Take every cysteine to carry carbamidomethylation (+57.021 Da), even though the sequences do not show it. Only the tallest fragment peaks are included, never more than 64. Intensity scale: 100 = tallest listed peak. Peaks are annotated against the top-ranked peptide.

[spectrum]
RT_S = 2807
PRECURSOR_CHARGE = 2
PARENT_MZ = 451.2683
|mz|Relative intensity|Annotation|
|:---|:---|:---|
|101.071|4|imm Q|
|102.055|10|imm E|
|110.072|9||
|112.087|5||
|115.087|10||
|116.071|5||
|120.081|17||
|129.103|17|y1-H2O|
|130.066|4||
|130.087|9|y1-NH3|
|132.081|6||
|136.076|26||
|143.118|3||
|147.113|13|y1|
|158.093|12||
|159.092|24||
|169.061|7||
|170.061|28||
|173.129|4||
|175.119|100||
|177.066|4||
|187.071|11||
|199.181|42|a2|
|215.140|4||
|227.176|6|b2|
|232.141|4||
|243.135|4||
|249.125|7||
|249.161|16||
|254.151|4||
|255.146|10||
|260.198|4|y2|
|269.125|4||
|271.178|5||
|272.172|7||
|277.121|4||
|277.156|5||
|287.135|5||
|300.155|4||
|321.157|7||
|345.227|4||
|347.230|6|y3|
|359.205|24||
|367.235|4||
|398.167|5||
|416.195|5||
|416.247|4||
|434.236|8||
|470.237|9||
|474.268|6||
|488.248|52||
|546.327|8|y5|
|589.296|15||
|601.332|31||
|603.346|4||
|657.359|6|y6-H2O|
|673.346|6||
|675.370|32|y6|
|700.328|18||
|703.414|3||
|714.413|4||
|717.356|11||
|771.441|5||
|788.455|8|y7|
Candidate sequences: {"LIEAQSLK": "probable"}
Modifications: none
Chemical formula: C40H72N10O13
Monoisotopic mass: 900.5280 Da
Precursor error: -6.6 ppm
Backbone bonds with an ion: 6 of 7
Species: Bombyx mori
Order taken from the database: A4-Q5
Probably co-isolated: WQDELGR, charge 2, m/z 452.22; its peaks: y1 175.12, y2 232.14, y3 345.23, y4 474.27, y5 589.30, y6 717.36

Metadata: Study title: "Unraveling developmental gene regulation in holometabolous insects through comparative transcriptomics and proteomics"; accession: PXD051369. Source organism: Bombyx mori. The sample: material: whole animal; time: pupa, day 3 post-pupation; stage: pupa. Cleavage enzyme: trypsin. MS instrument: Orbitrap Exploris 480 | fragmentation: HCD.